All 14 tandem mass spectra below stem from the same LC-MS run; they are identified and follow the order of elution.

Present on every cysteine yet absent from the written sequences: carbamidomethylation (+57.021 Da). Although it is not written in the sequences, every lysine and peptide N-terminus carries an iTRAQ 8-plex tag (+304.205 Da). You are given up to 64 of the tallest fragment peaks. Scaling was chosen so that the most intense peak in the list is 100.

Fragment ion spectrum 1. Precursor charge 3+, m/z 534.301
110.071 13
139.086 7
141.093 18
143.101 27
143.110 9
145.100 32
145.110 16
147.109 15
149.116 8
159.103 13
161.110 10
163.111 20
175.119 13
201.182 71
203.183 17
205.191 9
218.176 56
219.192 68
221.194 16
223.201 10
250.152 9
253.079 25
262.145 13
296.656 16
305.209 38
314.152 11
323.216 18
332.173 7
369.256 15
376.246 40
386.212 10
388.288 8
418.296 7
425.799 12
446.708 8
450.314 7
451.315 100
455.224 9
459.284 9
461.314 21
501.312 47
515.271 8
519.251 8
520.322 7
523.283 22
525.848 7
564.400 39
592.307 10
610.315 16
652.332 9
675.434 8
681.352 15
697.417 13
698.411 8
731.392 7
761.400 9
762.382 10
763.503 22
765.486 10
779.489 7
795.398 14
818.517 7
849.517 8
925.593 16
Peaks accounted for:
y(1) +K 451.315
y(2) +L 564.400
b(1) +A 376.246
b(2) +M(+15.99) 523.283
b(3) +S 610.315
b(4) +A 681.352
b(5) +N 795.398
y(3)-NH3 675.434
b(2)-CH4SO 459.284
b(3)-H2O 592.307
b(5)-CH4SO 731.392
tag ion 305.209
Possible identities:
1. AM(+15.99)SANNQLK - 99%
Modifications: oxidation on M2
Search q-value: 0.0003
Order taken from the database: N6-Q7

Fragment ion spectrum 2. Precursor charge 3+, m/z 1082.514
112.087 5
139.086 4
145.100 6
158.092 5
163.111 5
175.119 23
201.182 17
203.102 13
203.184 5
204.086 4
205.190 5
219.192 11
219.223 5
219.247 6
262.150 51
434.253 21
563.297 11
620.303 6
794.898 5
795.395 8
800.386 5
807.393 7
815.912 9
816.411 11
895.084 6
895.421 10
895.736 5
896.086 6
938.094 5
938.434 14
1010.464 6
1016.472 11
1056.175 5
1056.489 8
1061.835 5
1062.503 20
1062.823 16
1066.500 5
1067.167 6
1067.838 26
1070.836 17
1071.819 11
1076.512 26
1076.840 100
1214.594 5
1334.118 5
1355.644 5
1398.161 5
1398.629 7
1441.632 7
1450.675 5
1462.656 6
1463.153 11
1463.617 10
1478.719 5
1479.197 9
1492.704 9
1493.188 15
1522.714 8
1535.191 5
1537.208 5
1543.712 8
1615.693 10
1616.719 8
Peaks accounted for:
y(1) +R 175.119
y(2) +S 262.150
y(5) +TQE 620.303
y(15) 1615.693
y(18)++ +PYR 1016.472
y(24)+++ 895.084
y(25)+++ +E 938.094
b(1) +E 434.253
b(2) +E 563.297
b(6) 895.421
b(8) +YR 1214.594
b(11)++ +PYR 815.912
b(24)++ 1492.704
y(1)-NH3 158.092
b(11)-NH3++ 807.393
b(22)-NH3++ 1355.644
prec-H2O+++ 1076.512
prec-NH3+++ 1076.840
Imm-R-NH3 112.087
b(11)++ 13C 816.411
y(25)+++ 13C 938.434
Possible identities:
1. EETSSGYRPYRPTSGSSSTQYTQESR - 90%
Modifications: only the fixed ones
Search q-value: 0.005
Order taken from the database: T3-G6, Y7-R8, P9-R11, P12-Y21, T22-E24

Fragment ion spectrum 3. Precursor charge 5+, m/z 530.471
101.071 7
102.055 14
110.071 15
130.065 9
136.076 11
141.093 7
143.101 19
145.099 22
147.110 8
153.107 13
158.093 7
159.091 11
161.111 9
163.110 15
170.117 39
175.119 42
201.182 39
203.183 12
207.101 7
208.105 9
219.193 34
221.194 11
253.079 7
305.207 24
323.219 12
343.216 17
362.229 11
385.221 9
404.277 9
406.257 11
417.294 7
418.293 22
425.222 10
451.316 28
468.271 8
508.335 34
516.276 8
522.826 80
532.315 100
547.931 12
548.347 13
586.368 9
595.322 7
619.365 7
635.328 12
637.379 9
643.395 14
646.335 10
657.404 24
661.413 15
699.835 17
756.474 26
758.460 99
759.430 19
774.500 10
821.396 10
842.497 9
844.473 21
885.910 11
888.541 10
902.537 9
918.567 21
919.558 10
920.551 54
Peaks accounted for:
y(1) +K 451.316
y(2) +G 508.335
y(3) +E 637.379
b(1) +G 362.229
b(8)++ 635.328
b(9)++ +E 699.835
b(11)++ +WG 821.396
b(11)+++ 547.931
b(12)++ +E 885.910
y(3)-H2O 619.365
Imm-Q 101.071
Imm-E 102.055
Imm-H 110.071
Imm-Y 136.076
Imm-W 159.091
Possible identities:
1. GQEYVHHNEWGEQLEGK - 99%
Modifications: only the fixed ones
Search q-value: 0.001
Order taken from the database: Q2-N8, W10-G11, Q13-L14

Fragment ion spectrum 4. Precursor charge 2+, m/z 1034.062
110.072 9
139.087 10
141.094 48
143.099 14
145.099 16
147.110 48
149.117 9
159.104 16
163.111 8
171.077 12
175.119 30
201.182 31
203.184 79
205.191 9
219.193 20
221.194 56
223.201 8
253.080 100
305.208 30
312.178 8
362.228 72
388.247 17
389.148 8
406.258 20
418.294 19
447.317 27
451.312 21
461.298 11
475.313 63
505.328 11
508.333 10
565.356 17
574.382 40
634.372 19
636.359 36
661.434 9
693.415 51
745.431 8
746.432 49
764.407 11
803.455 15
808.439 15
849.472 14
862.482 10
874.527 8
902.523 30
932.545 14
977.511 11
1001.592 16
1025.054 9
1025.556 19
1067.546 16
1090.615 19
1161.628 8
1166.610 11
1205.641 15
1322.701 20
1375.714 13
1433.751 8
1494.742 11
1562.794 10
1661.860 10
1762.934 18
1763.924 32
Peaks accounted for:
y(1) +R 175.119
y(2) +H 312.178
y(5) +PVQ 636.359
y(8) +GGV 849.472
y(10) +QL 1090.615
y(11) +D 1205.641
y(13) +LD 1433.751
y(14) +E 1562.794
y(15) +V 1661.860
b(1) +T 406.258
b(2) +V 505.328
b(3) +E 634.372
b(5) +LD 862.482
b(6) +D 977.511
prec-H2O++ 1025.054
prec-NH3++ 1025.556
Imm-H 110.072
Possible identities:
1. TVELDDQLGGVPVQHR - 99%
Modifications: only the fixed ones
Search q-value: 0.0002
Order taken from the database: L4-D5, Q7-L8, G9-V11, P12-Q14

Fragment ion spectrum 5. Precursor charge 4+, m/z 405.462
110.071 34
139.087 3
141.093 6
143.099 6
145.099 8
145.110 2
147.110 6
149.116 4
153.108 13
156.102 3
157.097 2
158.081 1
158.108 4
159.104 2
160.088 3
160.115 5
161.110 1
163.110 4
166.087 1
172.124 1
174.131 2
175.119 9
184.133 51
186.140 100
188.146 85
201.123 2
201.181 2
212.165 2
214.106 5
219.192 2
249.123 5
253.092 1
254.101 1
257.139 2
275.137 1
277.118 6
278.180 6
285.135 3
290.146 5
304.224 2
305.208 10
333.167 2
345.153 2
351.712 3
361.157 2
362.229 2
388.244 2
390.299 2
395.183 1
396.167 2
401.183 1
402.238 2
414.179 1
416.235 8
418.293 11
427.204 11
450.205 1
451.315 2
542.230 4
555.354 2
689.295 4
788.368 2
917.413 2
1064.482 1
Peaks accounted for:
y(1) +R 175.119
y(2) +D 290.146
y(3) +H 427.204
y(3)++ 214.106
y(4) +D 542.230
y(5) +F 689.295
y(5)++ 345.153
y(6) +V 788.368
y(7) +E 917.413
y(8) +F 1064.482
y(9)+++ +H 401.183
b(1) +I 418.293
b(2) +H 555.354
b(2)++ 278.180
b(3)++ +F 351.712
b(4)++ +E 416.235
y(7)-H2O++ 450.205
a(1) 390.299
internal-HFE-H2O 396.167
internal-HFE 414.179
Imm-H 110.071
Possible identities:
1. IHFEVFDHDR - 99%
Modifications: only the fixed ones
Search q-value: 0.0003
Order taken from the database: none

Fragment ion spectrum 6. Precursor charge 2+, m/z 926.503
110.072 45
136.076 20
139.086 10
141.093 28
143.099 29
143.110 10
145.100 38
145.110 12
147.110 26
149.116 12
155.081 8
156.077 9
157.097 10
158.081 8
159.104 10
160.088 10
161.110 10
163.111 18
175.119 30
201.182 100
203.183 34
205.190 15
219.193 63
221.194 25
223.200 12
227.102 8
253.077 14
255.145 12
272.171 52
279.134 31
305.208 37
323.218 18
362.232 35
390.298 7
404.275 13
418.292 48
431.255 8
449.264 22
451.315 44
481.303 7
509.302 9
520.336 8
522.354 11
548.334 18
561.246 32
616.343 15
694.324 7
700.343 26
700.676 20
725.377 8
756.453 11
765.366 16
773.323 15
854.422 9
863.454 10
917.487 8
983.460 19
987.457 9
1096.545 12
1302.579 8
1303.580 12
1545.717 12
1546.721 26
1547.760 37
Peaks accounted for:
y(1) +K 451.315
y(2) +A 522.354
y(4) +SF 756.453
b(1) +G 362.232
b(2) +F 509.302
b(4) +SE 725.377
b(5) +E 854.422
b(6) +E 983.460
b(7) +I 1096.545
a(2) 481.303
prec-H2O++ 917.487
Possible identities:
1. GFSEEEISFAK - 90%
Modifications: only the fixed ones
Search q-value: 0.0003
Order taken from the database: S3-E4, S8-F9

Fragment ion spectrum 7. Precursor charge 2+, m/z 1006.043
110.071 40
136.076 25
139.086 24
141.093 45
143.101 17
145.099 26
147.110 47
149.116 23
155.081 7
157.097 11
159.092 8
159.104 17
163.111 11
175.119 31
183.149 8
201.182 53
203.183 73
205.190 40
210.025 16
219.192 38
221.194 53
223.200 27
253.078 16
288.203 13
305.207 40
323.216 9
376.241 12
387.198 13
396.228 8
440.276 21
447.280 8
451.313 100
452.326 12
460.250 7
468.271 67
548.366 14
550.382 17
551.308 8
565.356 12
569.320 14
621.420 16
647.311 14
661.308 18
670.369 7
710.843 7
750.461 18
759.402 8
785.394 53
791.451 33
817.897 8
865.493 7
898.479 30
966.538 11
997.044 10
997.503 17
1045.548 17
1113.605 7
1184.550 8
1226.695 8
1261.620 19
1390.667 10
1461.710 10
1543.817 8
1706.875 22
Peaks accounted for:
y(1) +K 451.313
y(2) +V 550.382
y(3) +A 621.420
y(4) +E 750.461
y(5) +D 865.493
y(6) +T 966.538
y(7) +F 1113.605
y(8) +L 1226.695
y(11) +TTD 1543.817
b(1) +Y 468.271
b(2) +T 569.320
b(3) +T 670.369
b(4) +D 785.394
b(5) +L 898.479
b(6) +F 1045.548
b(8) +TD 1261.620
b(9) +E 1390.667
b(10) +A 1461.710
b(2)-H2O 551.308
a(1) 440.276
prec-H2O++ 997.044
Imm-Y 136.076
Possible identities:
1. YTTDLFTDEAVK - 99%
Modifications: only the fixed ones
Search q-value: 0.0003
Order taken from the database: none

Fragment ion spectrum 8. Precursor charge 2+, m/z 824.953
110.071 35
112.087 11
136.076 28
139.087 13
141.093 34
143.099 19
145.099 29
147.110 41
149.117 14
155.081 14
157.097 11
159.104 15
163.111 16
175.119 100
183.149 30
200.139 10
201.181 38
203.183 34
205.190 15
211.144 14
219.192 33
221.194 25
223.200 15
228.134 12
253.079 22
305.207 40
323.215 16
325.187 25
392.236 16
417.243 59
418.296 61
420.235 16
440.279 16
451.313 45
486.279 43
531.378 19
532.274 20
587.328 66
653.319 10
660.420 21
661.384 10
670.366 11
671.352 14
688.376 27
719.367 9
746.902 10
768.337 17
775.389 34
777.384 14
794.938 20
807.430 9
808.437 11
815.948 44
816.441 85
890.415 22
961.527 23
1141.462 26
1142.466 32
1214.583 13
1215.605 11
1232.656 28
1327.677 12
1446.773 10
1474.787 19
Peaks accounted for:
y(1) +R 175.119
y(3) +LE 417.243
y(4) +D 532.274
y(5) +R 688.376
b(1) +I 418.296
b(2) +I 531.378
b(3) +E 660.420
b(5) +WD 961.527
b(7) +RD 1232.656
b(9) +LE 1474.787
y(5)-H2O 670.366
y(5)-NH3 671.352
y(9)-NH3 1214.583
prec-H2O++ 815.948
prec-NH3++ 816.441
Imm-R-NH3 112.087
Possible identities:
1. IIEWDRDLER - 99%
Modifications: only the fixed ones
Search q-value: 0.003
Order taken from the database: W4-D5, L8-E9

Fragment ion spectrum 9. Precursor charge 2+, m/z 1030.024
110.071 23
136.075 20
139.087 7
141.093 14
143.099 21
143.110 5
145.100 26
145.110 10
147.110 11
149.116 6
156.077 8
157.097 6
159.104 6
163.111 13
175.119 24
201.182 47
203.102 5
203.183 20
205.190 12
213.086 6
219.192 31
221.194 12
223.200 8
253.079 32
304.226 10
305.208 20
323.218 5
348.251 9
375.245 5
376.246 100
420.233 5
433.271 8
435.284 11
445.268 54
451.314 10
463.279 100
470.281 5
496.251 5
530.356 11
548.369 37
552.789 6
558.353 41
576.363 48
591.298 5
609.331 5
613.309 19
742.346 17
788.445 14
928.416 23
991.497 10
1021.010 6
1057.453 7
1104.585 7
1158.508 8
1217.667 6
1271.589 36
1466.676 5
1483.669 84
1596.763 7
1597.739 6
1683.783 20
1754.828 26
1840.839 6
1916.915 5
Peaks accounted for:
y(1) +R 175.119
y(4) +YQF 613.309
y(5) +E 742.346
y(7) +GE 928.416
y(8) +E 1057.453
y(9) +T 1158.508
y(10) +L 1271.589
y(12) +PD 1483.669
y(13) +I 1596.763
y(14) +S 1683.783
b(1) +A 376.246
b(2) +S 463.279
b(3) +I 576.363
b(5) +PD 788.445
b(2)-H2O 445.268
b(3)-H2O 558.353
a(1) 348.251
a(2) 435.284
a(3) 548.369
prec-H2O++ 1021.010
internal-PD 213.086
Imm-Y 136.075
Possible identities:
1. ASIPDLTEGEEYQFR - 99%
Modifications: only the fixed ones
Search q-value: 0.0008
Order taken from the database: P4-D5, G9-E10, Y12-F14

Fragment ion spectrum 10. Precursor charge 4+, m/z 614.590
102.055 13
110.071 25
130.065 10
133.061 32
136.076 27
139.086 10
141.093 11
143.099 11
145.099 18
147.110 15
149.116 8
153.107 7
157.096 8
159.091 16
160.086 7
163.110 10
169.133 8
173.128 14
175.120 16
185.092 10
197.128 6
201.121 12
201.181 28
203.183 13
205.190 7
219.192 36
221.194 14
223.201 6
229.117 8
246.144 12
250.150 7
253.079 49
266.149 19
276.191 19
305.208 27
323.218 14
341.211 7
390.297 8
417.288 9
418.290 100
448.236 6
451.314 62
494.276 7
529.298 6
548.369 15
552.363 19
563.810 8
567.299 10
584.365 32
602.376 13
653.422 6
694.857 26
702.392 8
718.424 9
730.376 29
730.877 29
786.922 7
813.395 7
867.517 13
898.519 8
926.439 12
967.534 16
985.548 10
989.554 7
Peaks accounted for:
y(1) +K 451.314
y(2) +T 552.363
y(3) +T 653.422
b(1) +I 418.290
b(6) 989.554
b(7)++ +H 563.810
b(9)++ +FD 694.857
b(10)++ +A 730.376
b(11)++ +L 786.922
a(1) 390.297
Imm-E 102.055
Imm-H 110.071
b(10)++ 13C 730.877
Possible identities:
1. ISELNQHFDALETTTK - 99%
Modifications: only the fixed ones
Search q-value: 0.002
Order taken from the database: S2-Q6, F8-D9, E12-T13

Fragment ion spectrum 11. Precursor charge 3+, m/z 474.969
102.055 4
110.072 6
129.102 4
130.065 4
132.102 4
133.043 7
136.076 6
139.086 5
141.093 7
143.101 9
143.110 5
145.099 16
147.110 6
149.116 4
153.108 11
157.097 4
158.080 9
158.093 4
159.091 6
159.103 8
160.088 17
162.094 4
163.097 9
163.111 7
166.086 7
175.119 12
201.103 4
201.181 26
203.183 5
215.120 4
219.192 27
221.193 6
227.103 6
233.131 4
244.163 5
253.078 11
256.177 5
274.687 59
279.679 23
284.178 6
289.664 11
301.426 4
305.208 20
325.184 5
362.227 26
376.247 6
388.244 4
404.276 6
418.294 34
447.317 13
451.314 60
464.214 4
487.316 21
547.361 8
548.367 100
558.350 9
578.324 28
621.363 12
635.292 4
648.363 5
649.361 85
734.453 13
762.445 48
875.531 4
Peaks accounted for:
y(1) +K 451.314
y(2) +P 548.367
y(2)++ 274.687
b(1) +L 418.294
b(2) +C 578.324
b(3) +A 649.361
b(4) +L 762.445
b(5) +L 875.531
a(3) 621.363
a(4) 734.453
Imm-C(cam) 133.043
Possible identities:
1. LCALLPK - 99%
Modifications: only the fixed ones
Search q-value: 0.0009
Order taken from the database: none

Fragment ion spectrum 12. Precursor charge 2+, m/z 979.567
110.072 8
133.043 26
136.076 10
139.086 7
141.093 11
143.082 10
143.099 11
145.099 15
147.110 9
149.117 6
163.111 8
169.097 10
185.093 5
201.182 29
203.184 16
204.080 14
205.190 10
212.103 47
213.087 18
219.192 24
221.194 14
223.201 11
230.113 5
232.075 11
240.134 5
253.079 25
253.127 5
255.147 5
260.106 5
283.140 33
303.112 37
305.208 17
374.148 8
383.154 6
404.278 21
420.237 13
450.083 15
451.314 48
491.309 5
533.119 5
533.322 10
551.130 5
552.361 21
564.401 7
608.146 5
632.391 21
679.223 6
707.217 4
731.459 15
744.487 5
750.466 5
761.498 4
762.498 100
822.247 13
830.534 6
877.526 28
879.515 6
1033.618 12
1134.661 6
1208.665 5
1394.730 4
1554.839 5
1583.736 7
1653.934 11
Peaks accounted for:
y(1) +K 451.314
y(2) +L 564.401
y(4) +GE 750.466
y(12) 1554.839
b(1) +V 404.278
b(2) +S 491.309
b(6) 879.515
b(9) +SLE 1208.665
b(11) +GE 1394.730
Possible identities:
1. VSSTLSSLEGELK - 90%
Modifications: only the fixed ones
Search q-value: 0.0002
Order taken from the database: S3-S6, S7-E9, G10-E11

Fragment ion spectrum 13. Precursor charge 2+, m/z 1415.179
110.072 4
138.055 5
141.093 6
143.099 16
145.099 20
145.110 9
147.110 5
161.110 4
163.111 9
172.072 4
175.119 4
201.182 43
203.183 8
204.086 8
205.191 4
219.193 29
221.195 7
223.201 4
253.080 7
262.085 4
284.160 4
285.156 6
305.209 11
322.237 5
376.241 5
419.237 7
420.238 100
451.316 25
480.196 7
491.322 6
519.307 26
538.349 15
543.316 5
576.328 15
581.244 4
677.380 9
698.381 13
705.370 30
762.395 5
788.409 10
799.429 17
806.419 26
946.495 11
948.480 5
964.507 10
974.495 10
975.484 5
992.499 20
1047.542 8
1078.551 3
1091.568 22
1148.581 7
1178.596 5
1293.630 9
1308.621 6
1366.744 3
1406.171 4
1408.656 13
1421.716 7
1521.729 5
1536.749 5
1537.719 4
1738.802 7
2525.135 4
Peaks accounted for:
y(1) +K 451.316
y(2) +S 538.349
y(3) +C 698.381
y(4) +T 799.429
y(5) +F 946.495
y(6) +T 1047.542
y(7) +T 1148.581
y(8) +C 1308.621
y(9) +L 1421.716
y(10) +D 1536.749
y(12) +SD 1738.802
b(1) +D 420.238
b(2) +V 519.307
b(3) +G 576.328
b(4) +E 705.370
b(5) +T 806.419
b(6) +W 992.499
b(7) +V 1091.568
b(8) +S 1178.596
b(9) +D 1293.630
b(10) +D 1408.656
b(11) +L 1521.729
b(5)-H2O 788.409
b(6)-H2O 974.495
a(4) 677.380
a(6) 964.507
prec-H2O++ 1406.171
internal-CT 262.085
Possible identities:
1. DVGETWVSDDLCTTFTCSK - 99%
Modifications: only the fixed ones
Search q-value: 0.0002
Order taken from the database: none

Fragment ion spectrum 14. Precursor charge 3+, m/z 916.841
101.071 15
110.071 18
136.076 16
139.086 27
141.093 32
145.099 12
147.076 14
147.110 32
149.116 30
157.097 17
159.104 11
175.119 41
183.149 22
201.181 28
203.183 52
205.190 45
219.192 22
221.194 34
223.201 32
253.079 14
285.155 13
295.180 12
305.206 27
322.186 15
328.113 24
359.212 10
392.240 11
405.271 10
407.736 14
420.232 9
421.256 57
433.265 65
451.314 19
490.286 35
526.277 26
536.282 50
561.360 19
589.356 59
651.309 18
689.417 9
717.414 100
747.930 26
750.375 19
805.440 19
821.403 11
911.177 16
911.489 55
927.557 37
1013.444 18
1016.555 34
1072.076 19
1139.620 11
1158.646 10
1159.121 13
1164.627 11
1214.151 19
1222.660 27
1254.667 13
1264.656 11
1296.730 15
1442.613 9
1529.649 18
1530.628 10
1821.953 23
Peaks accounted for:
y(1) +R 175.119
y(2) +F 322.186
y(3) +V 421.256
y(4) +D 536.282
y(5) +D 651.309
y(6) +V 750.375
y(8) +NK 1296.730
y(10)++ +VV 747.930
y(11)++ +D 805.440
y(13) +PD 1821.953
y(13)++ 911.489
y(15)++ +PL 1016.555
y(18)++ +GVQ 1158.646
b(1) +Q 433.265
b(2) +G 490.286
b(3) +V 589.356
b(4) +Q 717.414
b(6) +PL 927.557
b(8) +PD 1139.620
b(9) +D 1254.667
b(16)++ 1164.627
b(17)++ +V 1214.151
y(16)-NH3++ 1072.076
a(1) 405.271
a(3) 561.360
prec-NH3+++ 911.177
internal-GV 157.097
internal-GVQ 285.155
internal-PDD 328.113
Imm-Q 101.071
Possible identities:
1. QGVQPLPDDVVNKVDDVFR - 99%
Modifications: only the fixed ones
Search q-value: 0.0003
Order taken from the database: P5-L6, P7-D8, N12-K13

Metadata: Organism: Penaeus vannamei. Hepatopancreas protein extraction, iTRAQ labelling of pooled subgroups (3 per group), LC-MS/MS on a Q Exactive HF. The sample: material: hepatopancreas; treatment: white spot syndrome virus infection; time: 12 h post infection. The peptides result from digestion with trypsin. Mass spectrometer used: Q Exactive HF.